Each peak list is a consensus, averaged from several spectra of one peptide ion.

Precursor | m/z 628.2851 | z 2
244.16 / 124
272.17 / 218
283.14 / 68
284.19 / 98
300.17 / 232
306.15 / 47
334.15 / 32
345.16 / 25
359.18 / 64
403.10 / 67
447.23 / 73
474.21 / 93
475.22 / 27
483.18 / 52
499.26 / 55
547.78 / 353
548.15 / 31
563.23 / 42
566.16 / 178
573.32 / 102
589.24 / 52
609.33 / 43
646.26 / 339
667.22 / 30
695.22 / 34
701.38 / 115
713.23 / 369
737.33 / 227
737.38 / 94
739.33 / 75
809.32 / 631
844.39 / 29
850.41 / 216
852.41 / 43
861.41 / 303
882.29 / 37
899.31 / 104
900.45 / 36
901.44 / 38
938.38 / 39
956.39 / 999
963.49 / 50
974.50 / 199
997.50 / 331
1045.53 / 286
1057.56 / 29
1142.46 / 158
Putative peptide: IWFYGDDDPK
Probability correct: 99%
Calculated mass: 1254.5557 Da; Cleavages seen: 8 of 9; Residues the ladder does not order: P9-K10
Marked peaks: y2 = 244.16 | a2 = 272.17 | b2 = 300.17 | internal WF-CO = 306.15 | internal WF = 334.15 | y3 = 359.18 | internal GDDD = 403.10 | b3 = 447.23 | y4 = 474.21 | y4 isotope = 475.22 | internal FYGD = 483.18 | y9-NH3++ = 563.23 | y5 = 589.24 | y6 = 646.26 | y7 = 809.32 | y8-H2O = 938.38 | y8 = 956.39 | y9 = 1142.46

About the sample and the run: The sample is from Zea mays. Fragmentation by CID.